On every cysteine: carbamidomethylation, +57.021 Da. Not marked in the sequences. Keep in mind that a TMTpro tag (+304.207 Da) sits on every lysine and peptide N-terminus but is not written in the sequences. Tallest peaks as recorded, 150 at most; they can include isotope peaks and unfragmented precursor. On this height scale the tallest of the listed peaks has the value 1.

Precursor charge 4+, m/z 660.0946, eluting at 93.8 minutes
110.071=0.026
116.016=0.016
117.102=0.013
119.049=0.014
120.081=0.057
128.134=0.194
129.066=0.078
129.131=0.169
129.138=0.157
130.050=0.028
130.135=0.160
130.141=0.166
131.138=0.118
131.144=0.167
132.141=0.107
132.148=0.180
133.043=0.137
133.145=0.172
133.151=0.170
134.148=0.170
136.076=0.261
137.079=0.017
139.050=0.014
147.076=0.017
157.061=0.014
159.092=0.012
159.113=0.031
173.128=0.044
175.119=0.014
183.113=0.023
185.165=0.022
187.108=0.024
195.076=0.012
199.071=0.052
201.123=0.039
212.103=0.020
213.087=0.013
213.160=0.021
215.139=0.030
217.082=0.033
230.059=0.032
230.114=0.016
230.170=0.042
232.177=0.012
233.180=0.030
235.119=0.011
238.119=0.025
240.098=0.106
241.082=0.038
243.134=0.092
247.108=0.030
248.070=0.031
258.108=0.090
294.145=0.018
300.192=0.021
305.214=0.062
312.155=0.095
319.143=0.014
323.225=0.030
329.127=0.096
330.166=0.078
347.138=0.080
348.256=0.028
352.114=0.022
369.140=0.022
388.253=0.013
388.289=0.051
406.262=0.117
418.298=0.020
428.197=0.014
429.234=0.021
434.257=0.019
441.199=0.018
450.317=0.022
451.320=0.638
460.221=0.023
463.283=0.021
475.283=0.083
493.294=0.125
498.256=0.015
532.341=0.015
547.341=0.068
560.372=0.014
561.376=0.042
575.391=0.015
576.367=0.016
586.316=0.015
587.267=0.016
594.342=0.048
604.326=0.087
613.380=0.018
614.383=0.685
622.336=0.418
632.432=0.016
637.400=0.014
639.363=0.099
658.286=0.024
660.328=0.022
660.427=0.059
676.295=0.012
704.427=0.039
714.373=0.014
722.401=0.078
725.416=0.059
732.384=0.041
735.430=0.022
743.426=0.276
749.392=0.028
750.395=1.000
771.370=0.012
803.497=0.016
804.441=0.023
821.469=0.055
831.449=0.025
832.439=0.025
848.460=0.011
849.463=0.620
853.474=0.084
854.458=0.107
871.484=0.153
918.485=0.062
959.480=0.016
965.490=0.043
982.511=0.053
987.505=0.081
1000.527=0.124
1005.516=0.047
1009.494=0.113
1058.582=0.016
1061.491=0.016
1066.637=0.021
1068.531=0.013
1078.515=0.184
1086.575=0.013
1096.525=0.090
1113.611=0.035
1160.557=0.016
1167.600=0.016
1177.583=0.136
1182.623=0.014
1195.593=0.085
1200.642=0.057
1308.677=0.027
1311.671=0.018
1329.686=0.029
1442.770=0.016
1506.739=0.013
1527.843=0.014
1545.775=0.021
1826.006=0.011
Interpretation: TSEQVCSVLESLEQEYK - secure
Molecular formula: C101[13C]14H187N23[15N]4O40S
Monoisotopic mass: 2636.3500 Da
Precursor mass error: -0.3 ppm
Matched intensity: 83%
Precursor neutral mass: 2636.349 Da
Fragment annotation: {"750.40": "b4", "614.38": "y2", "451.32": "y1", "849.46": "b5", "622.34": "b3", "743.43": "y3", "136.08": "imm Y", "128.13": "reporter ion", "1078.52": "b7-H2O", "132.15": "reporter ion", "133.15": "reporter ion", "133.15": "reporter ion", "134.15": "reporter ion", "129.13": "reporter ion", "131.14": "reporter ion", "130.14": "reporter ion", "130.14": "reporter ion", "129.14": "reporter ion", "871.48": "y4", "133.04": "imm C(cam)", "1177.58": "b8-H2O", "493.29": "b2", "1000.53": "y5", "131.14": "reporter ion", "406.26": "b1", "1009.49": "b6", "854.46": "y4-NH3", "132.14": "reporter ion", "240.10": "int. EQ-H2O", "329.13": "int. VCS-H2O", "312.16": "int. LES-H2O", "243.13": "int. LE", "1096.53": "b7", "258.11": "int. EQ", "604.33": "b3-H2O", "1195.59": "b8", "853.47": "y4-H2O", "475.28": "b2-H2O", "347.14": "int. VCS", "330.17": "int. LES", "722.40": "a4", "305.21": "cleaved tag", "725.42": "y3-H2O", "1200.64": "y7", "821.47": "a5", "982.51": "y5-H2O", "199.07": "int. SE-H2O", "594.34": "a3", "173.13": "int. SL-CO", "732.38": "b4-H2O", "201.12": "int. SL", "1113.61": "y6", "217.08": "int. SE", "230.06": "int. CS-H2O", "248.07": "int. CS", "159.11": "int. SV-CO", "215.14": "int. LE-CO", "1329.69": "y8", "1308.68": "b9", "832.44": "b5-NH3", "831.45": "b5-H2O", "187.11": "int. SV", "183.11": "int. SL-H2O", "460.22": "int. CSVL", "185.17": "int. VL-CO", "213.16": "int. VL", "429.23": "int. SVLE", "300.19": "int. SVL", "1311.67": "y8-H2O", "137.08": "imm Y isotope", "230.11": "int. EQ-CO", "1167.60": "a8", "1442.77": "y9", "1182.62": "y7-H2O", "1068.53": "a7", "1506.74": "b11-H2O"}

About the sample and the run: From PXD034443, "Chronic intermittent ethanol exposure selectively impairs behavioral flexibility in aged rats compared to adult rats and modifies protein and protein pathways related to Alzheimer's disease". The biological material was derived from Rattus norvegicus. Conditions of this sample: material: hippocampus; time: aged (70 weeks old at start); tmt mix: ethanol gavage and water gavage rats; fraction: 20. Protein digestion was performed with trypsin. Acquisition was done on Q Exactive HF.